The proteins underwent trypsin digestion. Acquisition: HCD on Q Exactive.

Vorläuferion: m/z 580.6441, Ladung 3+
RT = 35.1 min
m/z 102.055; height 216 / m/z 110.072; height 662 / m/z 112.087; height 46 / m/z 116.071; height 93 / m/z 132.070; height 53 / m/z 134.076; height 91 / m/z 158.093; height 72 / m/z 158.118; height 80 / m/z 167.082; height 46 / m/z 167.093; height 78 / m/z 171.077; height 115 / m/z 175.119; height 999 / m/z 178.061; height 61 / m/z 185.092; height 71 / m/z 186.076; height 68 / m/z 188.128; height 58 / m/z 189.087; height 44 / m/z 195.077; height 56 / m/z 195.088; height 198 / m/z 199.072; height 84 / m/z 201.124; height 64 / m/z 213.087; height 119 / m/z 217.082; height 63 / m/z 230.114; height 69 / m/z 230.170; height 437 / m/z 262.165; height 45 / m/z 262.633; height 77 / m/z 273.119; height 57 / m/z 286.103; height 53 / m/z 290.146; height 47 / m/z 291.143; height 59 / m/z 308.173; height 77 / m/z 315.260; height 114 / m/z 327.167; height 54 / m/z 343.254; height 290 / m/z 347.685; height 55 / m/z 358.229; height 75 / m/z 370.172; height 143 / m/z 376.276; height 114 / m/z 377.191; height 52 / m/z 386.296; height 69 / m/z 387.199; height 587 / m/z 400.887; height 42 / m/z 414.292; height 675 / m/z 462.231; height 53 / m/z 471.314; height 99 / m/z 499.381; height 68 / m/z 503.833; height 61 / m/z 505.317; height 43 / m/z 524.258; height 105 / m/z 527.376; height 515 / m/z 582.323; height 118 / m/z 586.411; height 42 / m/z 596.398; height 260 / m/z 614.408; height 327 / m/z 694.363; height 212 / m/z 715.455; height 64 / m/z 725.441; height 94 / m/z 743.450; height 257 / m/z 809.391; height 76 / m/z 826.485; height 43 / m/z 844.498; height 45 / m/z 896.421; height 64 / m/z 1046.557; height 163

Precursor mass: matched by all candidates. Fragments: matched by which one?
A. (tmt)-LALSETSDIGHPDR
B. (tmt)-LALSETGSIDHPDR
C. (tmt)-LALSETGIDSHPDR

The answer is A, (tmt)-LALSETSDIGHPDR. Matched b and y ions stand at 17 for A, 12 for B and 12 for C.

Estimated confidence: 0.99
Annotated peaks: [(102.055, "E immonium"), (110.072, "H immonium"), (112.087, "R-NH3 immonium"), (158.093, "y1-NH3"), (167.093, "int. GH-CO"), (171.077, "int. TS-H2O"), (175.119, "y1"), (185.092, "int. PD-CO"), (189.087, "int. TS"), (195.088, "int. GH"), (199.072, "int. SE-H2O"), (201.124, "int. LS"), (213.087, "int. PD"), (217.082, "int. SE"), (230.170, "intact tag"), (262.633, "y4++"), (273.119, "y2-NH3"), (290.146, "y2"), (291.143, "y5++"), (308.173, "int. IGH"), (315.260, "a1"), (343.254, "b1"), (347.685, "y6++"), (370.172, "y3-NH3"), (386.296, "a2"), (387.199, "y3"), (414.292, "b2"), (499.381, "a3"), (524.258, "y4"), (527.376, "b3"), (586.411, "a4"), (596.398, "b4-H2O"), (614.408, "b4"), (694.363, "y6"), (715.455, "a5"), (725.441, "b5-H2O"), (743.450, "b5"), (809.391, "y7"), (826.485, "b6-H2O"), (844.498, "b6"), (896.421, "y8"), (1046.557, "b8")]